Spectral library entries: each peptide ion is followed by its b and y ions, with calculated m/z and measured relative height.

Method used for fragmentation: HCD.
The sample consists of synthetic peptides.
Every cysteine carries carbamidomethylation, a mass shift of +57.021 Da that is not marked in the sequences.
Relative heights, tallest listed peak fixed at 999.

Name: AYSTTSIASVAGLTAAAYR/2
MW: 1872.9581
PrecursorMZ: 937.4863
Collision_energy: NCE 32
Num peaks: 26
175.119 999 y1
235.108 110 b2
322.140 155 b3
338.182 130 y2
409.219 151 y3
447.246 45 y9^2
480.257 86 y4
496.780 146 y10^2
524.235 64 b5
551.294 103 y5
632.356 46 y13^2
652.341 176 y6
724.351 104 b7
765.425 335 y7
822.447 466 y8
882.420 23 b9
893.484 950 y9
981.489 127 b10
992.552 220 y10
1079.584 528 y11
1150.621 549 y12
1263.706 150 y13
1350.738 91 y14
1451.785 27 y15
1552.833 39 y16
1639.865 46 y17

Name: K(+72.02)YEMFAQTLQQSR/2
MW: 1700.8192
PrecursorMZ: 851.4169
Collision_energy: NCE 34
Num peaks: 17
175.119 419 y1
262.151 135 y2
364.187 551 b2
390.210 232 y3
493.229 933 b3
518.268 241 y4
605.306 282 y10^2
624.270 69 b4
631.352 225 y5
732.400 478 y6
842.375 47 b6
860.458 523 y7
931.496 999 y8
1078.564 910 y9
1209.604 682 y10
1338.647 879 y11
1501.710 206 y12

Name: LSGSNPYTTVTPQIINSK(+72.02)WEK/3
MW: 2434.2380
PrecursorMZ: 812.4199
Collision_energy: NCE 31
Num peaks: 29
147.113 394 y1
201.123 345 b2
258.145 182 b3
276.155 229 y2
375.195 205 y5^2
459.220 265 b5
462.235 195 y3
488.759 162 y7^2
556.273 169 b6
657.856 391 y10^2
662.351 234 y4
708.380 185 y11^2
719.336 6 b7
749.383 298 y5
820.384 77 b8
863.426 524 y6
921.431 93 b9
940.494 158 y15^2
976.510 653 y7
989.020 30 y16^2
1020.500 115 b10
1089.557 999 y18^2
1121.547 27 b11
1145.073 66 b20^2
1217.652 154 y9
1218.600 15 b12
1314.705 493 y10
1346.659 136 b13
1415.753 65 y11

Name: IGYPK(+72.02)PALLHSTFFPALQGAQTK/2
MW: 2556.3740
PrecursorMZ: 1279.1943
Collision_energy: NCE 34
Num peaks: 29
147.113 95 y1
171.113 57 b2
248.160 203 y2
334.176 207 b3
376.219 99 y3
431.229 103 b4
447.256 147 y4
504.278 525 y5
631.345 128 b5
632.336 226 y6
745.420 130 y7
749.409 77 b13^2
766.896 68 y14^2
799.435 106 b7
816.457 54 y8
913.510 999 y9
915.499 68 y17^2
964.025 104 y18^2
1060.579 260 y10
1112.610 179 y20^2
1162.662 171 b10
1207.647 98 y11
1249.694 80 b11
1308.695 150 y12
1395.727 312 y13
1532.786 288 y14
1644.878 137 b14
1645.870 295 y15
1927.044 223 y18

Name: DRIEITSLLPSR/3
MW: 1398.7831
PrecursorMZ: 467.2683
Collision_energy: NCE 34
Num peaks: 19
175.119 365 y1
180.106 67 y3^2
236.648 11 y4^2
257.635 12 b4^2
262.151 73 y2
272.135 35 b2
314.177 27 b5^2
359.204 999 y3
364.701 17 b6^2
385.219 34 b3
472.288 371 y4
514.262 443 b4
585.372 150 y5
627.346 201 b5
672.404 246 y6
728.394 58 b6
773.452 55 y7
815.426 262 b7
928.510 196 b8

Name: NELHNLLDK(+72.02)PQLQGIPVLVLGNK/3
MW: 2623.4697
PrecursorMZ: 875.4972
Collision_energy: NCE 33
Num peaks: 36
147.113 50 y1
244.093 65 b2
261.156 58 y2
318.177 182 y3
357.177 35 b3
420.271 57 y8^2
431.261 337 y4
494.236 130 b4
530.330 146 y5
575.299 65 b9^2
608.279 164 b5
623.825 43 b10^2
643.414 186 y6
687.854 49 b11^2
721.363 277 b6
738.451 47 y14^2
742.482 27 y7
744.396 43 b12^2
834.447 205 b7
836.936 70 b14^2
839.535 999 y8
949.474 416 b8
952.619 71 y9
1009.640 400 y10
1137.699 165 y11
1149.590 744 b9
1182.668 31 b21^2
1239.689 20 b22^2
1246.643 10 b10
1250.783 152 y12
1374.701 83 b11
1378.842 16 y13
1475.894 41 y14
1487.785 43 b12
1672.865 10 b14
1785.949 10 b15

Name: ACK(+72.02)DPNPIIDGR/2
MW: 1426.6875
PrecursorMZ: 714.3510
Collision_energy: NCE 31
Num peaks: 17
175.119 68 y1
232.140 329 y2
335.698 5 y6^2
347.167 238 y3
432.191 3 b3
441.246 24 y8^2
460.251 124 y4
484.729 6 b8^2
498.759 2 y9^2
573.336 22 y5
598.817 8 y10^2
670.388 234 y6
784.431 46 y7
881.484 999 y8
996.511 241 y9
1196.627 151 y10
1253.583 6 b11

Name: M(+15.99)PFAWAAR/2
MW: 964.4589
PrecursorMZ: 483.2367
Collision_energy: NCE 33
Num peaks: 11
175.119 836 y1
245.095 177 b2
246.156 101 y2
252.140 29 y4^2
317.193 401 y3
392.164 115 b3
409.719 147 y7^2
503.272 754 y4
574.310 999 y5
721.378 825 y6
818.431 592 y7

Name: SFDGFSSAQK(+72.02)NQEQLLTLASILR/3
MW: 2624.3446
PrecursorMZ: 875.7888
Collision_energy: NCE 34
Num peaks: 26
175.119 265 y1
235.108 174 b2
288.203 115 y2
350.135 107 b3
401.287 75 y3
407.156 116 b4
488.319 355 y4
554.225 51 b5
559.356 551 y5
641.257 53 b6
672.440 435 y6
685.305 14 b12^2
728.289 22 b7
773.488 999 y7
799.326 17 b8
886.572 764 y8
927.384 55 b9
999.656 383 y9
1127.500 56 b10
1127.715 308 y10
1241.543 29 b11
1256.757 155 y11
1384.816 56 y12
1498.645 26 b13
1498.859 61 y13
1698.975 15 y14

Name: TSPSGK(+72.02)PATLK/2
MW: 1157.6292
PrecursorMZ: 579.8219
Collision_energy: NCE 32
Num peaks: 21
147.113 113 y1
189.087 130 b2
260.197 27 y2
286.140 4 b3
361.245 19 y3
364.185 1 b7^2
373.172 9 b4
393.740 2 y7^2
399.703 7 b8^2
432.282 9 y4
437.256 24 y8^2
485.782 999 y9^2
529.298 38 y10^2
529.334 244 y5
630.309 10 b6
729.451 23 y6
786.472 167 y7
798.399 8 b8
873.504 226 y8
899.447 1 b9
970.557 176 y9

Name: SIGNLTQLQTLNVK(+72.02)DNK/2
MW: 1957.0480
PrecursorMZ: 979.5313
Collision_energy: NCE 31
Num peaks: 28
147.113 242 y1
201.123 451 b2
258.145 157 b3
261.156 383 y2
372.188 706 b4
376.183 511 y3
485.272 470 b5
566.304 145 y9^2
576.299 999 y4
586.320 142 b6
675.367 253 y5
714.378 102 b7
789.410 460 y6
793.941 19 y13^2
827.462 104 b8
849.457 9 b15^2
902.494 392 y7
936.015 21 y16^2
955.521 72 b9
1003.542 559 y8
1056.568 22 b10
1131.600 528 y9
1169.652 42 b11
1244.684 471 y10
1372.743 237 y11
1382.764 49 b13
1473.791 411 y12
1586.875 56 y13